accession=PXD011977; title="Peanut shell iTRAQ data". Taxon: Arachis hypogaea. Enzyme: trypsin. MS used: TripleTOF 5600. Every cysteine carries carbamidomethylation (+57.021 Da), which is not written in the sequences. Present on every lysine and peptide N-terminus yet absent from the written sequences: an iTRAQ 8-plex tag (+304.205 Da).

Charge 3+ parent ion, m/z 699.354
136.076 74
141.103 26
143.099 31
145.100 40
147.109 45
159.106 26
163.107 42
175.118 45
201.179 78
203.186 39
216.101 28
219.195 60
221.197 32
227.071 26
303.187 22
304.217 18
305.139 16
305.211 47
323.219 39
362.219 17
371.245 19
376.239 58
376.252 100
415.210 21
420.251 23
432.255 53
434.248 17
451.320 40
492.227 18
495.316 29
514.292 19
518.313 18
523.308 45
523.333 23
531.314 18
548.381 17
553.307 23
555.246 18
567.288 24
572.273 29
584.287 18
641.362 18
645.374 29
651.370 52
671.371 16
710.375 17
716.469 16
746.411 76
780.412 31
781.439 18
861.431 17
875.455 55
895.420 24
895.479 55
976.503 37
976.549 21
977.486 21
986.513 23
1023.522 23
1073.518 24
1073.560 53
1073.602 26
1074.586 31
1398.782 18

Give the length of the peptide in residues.
It has 16 residues.

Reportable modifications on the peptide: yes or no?
No, there is none to report.

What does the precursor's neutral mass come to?
M = (m/z − 1.00728) × 3 = 2095.040 Da.

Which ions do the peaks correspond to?
b1+ = 376.25 | y7+ = 746.41 | y8+ = 875.46 | y4+ = 432.26 | y10+ = 1073.56 | b3+ = 651.37 | tag ion = 305.21 | y1+ = 175.12 | y9+ = 976.50 | b4+ = 780.41 | y6+ = 645.37 | a2+ = 495.32 | b6+ = 1023.52 | y5-NH3+ = 514.29

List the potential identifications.
AFQEDQPTETNVGSIR (99%)